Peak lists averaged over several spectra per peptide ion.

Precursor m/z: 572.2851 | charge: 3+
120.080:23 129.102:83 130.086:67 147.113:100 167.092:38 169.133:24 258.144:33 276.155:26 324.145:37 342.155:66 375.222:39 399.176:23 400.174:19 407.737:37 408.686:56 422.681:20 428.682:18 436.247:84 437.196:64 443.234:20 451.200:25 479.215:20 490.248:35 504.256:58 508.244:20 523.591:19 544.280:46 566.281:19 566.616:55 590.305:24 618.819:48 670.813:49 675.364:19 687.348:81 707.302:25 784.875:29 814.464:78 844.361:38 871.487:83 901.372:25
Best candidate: FGHHGGNHPVK(+57.02)DVEK
ID confidence: leaning, 75%
Not ruled out: FGHHGGNH(+57.02)PVKDVEK - doubtful, 20%
Taxon: Escherichia coli
Peak identities under the best match:
120.080 23 immonium F
129.102 83 y1-H2O
130.086 67 y1-NH3
147.113 100 y1
167.092 38 none
169.133 24 none
258.144 33 y2-H2O
276.155 26 y2
324.145 37 b3-H2O
342.155 66 b3
375.222 39 y3
399.176 23 none
400.174 19 none
407.737 37 none
408.686 56 none
422.681 20 b8^2
428.682 18 none
436.247 84 y7^2
437.196 64 none
443.234 20 none
451.200 25 none
479.215 20 b4
490.248 35 y4
504.256 58 y13^3
508.244 20 none
523.591 19 none
544.280 46 none
566.281 19 p-H2O^3
566.616 55 p-NH3^3
590.305 24 y10^2
618.819 48 y11^2
670.813 49 b12^2
675.364 19 y5
687.348 81 y12^2
707.302 25 b7
784.875 29 b14^2
814.464 78 none
844.361 38 b8
871.487 83 y7
901.372 25 none

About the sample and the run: Sample origin: Escherichia coli. Ion dissociation was performed by HCD.